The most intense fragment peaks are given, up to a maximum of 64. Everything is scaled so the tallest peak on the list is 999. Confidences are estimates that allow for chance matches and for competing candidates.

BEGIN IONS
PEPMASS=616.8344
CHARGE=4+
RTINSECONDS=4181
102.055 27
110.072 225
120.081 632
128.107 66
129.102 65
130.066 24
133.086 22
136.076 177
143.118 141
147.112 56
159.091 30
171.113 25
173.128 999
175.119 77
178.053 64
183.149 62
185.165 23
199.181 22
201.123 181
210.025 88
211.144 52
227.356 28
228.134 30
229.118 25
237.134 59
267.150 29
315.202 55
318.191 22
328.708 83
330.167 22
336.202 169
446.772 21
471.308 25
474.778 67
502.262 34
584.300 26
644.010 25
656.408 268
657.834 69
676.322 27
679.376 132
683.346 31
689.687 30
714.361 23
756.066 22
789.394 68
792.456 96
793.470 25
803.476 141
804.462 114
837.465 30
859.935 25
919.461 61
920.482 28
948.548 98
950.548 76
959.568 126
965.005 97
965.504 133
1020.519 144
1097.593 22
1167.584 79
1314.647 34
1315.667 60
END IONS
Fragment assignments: 147.112: y1+ +K | 315.202: y3+ +PA | 471.308: y4+ +R | 804.462: y6+ +WF | 919.461: y7+ +D | 1020.519: y8+ +T | 1167.584: y9+ +F | 584.300: y9++ | 1314.647: y10+ +F | 657.834: y10++ | 859.935: y14++ | 965.005: y16++ +PI | 201.123: b2+ +SI | 129.102: y1-H2O+ | 502.262: y8-NH3++ | 173.128: a2+ | 183.149: internal-PI-CO | 211.144: internal-PI | 237.134: internal-VH | 336.202: internal-VVH | 110.072: Imm-H | 120.081: Imm-F | 136.076: Imm-Y | 159.091: Imm-W | 965.504: y16++ isotope
ID: SIVVHPIAGYIFFTDWFRPAK
Chance of being right: 0.99
Matched intensity: 62% | Protein match: EGF-like domain-containing protein (LRP2, A0ABI8A380) | Protein's organism: Felis catus | Observed mass: 2463.308 Da

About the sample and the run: Sample origin: Felis catus. Sample conditions: strain: domestic short hair; material: kidney; health: AA amyloidosis with renal failure; setting: animal shelter. Protein cleavage by trypsin. The fragmentation method was HCD, and the measurements were made on Q Exactive.